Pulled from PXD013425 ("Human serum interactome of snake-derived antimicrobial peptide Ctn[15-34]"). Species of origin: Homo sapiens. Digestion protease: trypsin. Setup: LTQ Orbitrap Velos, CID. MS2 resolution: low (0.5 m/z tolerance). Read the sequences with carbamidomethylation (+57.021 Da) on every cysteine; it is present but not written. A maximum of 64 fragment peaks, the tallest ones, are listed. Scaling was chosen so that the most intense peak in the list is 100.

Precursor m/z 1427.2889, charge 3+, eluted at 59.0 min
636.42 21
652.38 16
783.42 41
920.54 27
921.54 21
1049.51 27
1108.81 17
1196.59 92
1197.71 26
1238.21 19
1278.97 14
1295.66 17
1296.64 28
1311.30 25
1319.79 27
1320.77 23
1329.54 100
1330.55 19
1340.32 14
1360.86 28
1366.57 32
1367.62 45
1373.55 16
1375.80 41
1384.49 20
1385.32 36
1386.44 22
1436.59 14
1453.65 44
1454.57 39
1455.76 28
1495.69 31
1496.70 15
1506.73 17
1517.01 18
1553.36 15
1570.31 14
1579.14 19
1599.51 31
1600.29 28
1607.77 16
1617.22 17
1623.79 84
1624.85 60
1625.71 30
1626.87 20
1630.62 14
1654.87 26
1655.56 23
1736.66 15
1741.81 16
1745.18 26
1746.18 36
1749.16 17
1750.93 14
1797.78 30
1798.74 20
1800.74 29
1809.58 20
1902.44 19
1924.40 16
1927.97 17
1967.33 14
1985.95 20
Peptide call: GKQYWEYQFQHQPSQEECEGSSLSAVFEHFAMMQR
Assignment confidence: strong
Close rivals: none
Modifications: only the fixed ones
Calculated monoisotopic mass: 4278.8622 Da
Mass error: -4.1 ppm
Bonds covered: 16 of 34
Organism: Homo sapiens
Measured neutral mass: 4278.845 Da
Peak annotations: 636.42 (y(5)), 783.42 (y(6)), 920.54 (y(7)), 1049.51 (y(8)), 1108.81 (y(19)++), 1196.59 (y(9)), 1197.71 (y(9) M+1), 1295.66 (y(10)), 1329.54 (y(23)++), 1366.57 (y(11)), 1436.59 (y(12)-NH3), 1453.65 (y(12)), 1454.57 (y(12) M+1), 1495.69 (b(11)), 1496.70 (b(11) M+1), 1599.51 (y(27)++), 1623.79 (b(12)), 1624.85 (b(12) M+1), 1745.18 (y(29)++), 1749.16 (b(29)++), 1797.78 (y(16)), 1798.74 (y(16) M+1), 1809.58 (y(30)++), 1902.44 (y(31)++)